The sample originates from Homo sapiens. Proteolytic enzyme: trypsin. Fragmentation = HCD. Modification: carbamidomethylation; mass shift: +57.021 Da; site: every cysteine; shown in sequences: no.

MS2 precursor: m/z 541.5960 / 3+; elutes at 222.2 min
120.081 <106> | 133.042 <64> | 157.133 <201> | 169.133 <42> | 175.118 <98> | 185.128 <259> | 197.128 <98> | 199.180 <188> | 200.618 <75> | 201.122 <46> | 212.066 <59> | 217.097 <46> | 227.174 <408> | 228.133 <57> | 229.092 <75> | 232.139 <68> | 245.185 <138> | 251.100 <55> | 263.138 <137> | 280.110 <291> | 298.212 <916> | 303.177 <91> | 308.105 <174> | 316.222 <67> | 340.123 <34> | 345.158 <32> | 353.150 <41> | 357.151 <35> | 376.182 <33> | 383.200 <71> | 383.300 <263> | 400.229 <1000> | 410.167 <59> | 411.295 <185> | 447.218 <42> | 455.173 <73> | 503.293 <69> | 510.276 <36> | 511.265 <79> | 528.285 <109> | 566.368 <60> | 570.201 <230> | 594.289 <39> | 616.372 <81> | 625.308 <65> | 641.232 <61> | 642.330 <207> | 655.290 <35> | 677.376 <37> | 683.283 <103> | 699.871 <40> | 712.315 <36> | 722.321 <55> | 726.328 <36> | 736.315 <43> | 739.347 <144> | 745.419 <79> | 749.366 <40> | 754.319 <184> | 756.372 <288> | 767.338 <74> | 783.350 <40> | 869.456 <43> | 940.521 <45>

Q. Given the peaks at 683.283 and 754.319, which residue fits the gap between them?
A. Here the gap is 71.036, a match for alanine (A) with its residue mass of 71.037.

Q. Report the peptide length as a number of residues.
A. Residue count: 14.

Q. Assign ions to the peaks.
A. 175.118: y1, 232.139: y2, 303.177: y3, 400.229: y4, 200.618: y4++, 528.285: y5, 642.330: y6, 756.372: y7, 869.456: y8, 308.105: b2, 455.173: b3, 570.201: b4, 683.283: b5, 754.319: b6, 383.200: y4-NH3, 511.265: y5-NH3, 625.308: y6-NH3, 739.347: y7-NH3, 736.315: b6-H2O, 133.042: a1, 280.110: a2, 655.290: a5, 726.328: a6, 157.133: internal IA-CO, 185.128: internal IA, 228.133: internal IN, 229.092: internal NN, 298.212: internal IAI, 357.151: internal NNQ, 410.167: internal FFD, 120.081: F immonium

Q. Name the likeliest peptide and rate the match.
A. CFFDIAINNQPAGR
P(correct): 0.99

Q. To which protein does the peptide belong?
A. Peptidyl-prolyl cis-trans isomerase G (PPIG, Q13427), residues 10 to 23.